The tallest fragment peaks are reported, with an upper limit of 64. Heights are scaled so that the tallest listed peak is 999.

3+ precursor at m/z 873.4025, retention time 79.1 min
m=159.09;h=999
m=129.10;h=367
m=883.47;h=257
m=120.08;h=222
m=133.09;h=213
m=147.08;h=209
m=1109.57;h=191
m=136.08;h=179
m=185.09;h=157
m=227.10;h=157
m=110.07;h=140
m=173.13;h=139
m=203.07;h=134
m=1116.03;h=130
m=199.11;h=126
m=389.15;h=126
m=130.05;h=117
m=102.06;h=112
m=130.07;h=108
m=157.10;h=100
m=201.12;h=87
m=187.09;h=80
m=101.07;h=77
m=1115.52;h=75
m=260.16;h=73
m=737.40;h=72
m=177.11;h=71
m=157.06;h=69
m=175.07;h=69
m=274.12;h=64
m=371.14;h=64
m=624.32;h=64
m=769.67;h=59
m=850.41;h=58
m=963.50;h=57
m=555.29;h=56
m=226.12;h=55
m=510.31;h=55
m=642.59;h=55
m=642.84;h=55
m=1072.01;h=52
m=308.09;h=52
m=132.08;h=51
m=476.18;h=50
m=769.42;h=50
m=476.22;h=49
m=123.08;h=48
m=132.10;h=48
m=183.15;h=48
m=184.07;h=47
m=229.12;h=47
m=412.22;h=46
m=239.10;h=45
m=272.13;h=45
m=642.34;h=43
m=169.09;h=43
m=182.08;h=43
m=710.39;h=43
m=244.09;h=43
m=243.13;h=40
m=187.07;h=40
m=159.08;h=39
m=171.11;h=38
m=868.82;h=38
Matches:
1) SDWSDSDQIKEAM(+15.99)PEPFEHLLQ 0.90
Modifications: oxidation on M13
Precursor error: +8.2 ppm
Intensity explained: 58%
Protein: Protachykinin-1 (Tac1, P41539)
Residues: 32-53
Neutral mass: 2617.186 Da
Ion assignments:
m=159.09;h=999 "immonium W"
m=129.10;h=367 "?"
m=883.47;h=257 "y7"
m=120.08;h=222 "immonium F"
m=133.09;h=213 "?"
m=147.08;h=209 "y1"
m=1109.57;h=191 "y9"
m=136.08;h=179 "?"
m=185.09;h=157 "?"
m=227.10;h=157 "int PE"
m=110.07;h=140 "immonium H"
m=173.13;h=139 "?"
m=203.07;h=134 "b2"
m=1116.03;h=130 "y19++ 13C"
m=199.11;h=126 "int PE-CO"
m=389.15;h=126 "b3"
m=130.05;h=117 "y1-NH3"
m=102.06;h=112 "immonium E"
m=130.07;h=108 "?"
m=157.10;h=100 "?"
m=201.12;h=87 "?"
m=187.09;h=80 "?"
m=101.07;h=77 "immonium Q"
m=1115.52;h=75 "y19++"
m=260.16;h=73 "y2"
m=737.40;h=72 "int PFEHLL"
m=177.11;h=71 "?"
m=157.06;h=69 "?"
m=175.07;h=69 "a2"
m=274.12;h=64 "int WS"
m=371.14;h=64 "b3-H2O"
m=624.32;h=64 "int PFEHL"
m=769.67;h=59 "?"
m=850.41;h=58 "?"
m=963.50;h=57 "?"
m=555.29;h=56 "y9++"
m=226.12;h=55 "?"
m=510.31;h=55 "y4"
m=642.59;h=55 "?"
m=642.84;h=55 "?"
m=1072.01;h=52 "y18++"
m=308.09;h=52 "?"
m=132.08;h=51 "?"
m=476.18;h=50 "b4"
m=769.42;h=50 "?"
m=476.22;h=49 "int KEAM(+15.99)"
m=123.08;h=48 "?"
m=132.10;h=48 "?"
m=183.15;h=48 "?"
m=184.07;h=47 "?"
m=229.12;h=47 "?"
m=412.22;h=46 "?"
m=239.10;h=45 "?"
m=272.13;h=45 "?"
m=642.34;h=43 "?"
m=169.09;h=43 "?"
m=182.08;h=43 "?"
m=710.39;h=43 "?"
m=244.09;h=43 "int DQ"
m=243.13;h=40 "y2-NH3"
m=187.07;h=40 "?"
m=159.08;h=39 "?"
m=171.11;h=38 "?"
m=868.82;h=38 "?"

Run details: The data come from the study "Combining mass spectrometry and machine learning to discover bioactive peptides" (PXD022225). Material from Mus musculus was analysed. Conditions of this sample: material: brain; strain: C57BL/KS; genotype: Lepr db/+; health: lean control; time: age 15 weeks. The peptides were measured without protease digestion. Ion dissociation was performed by HCD.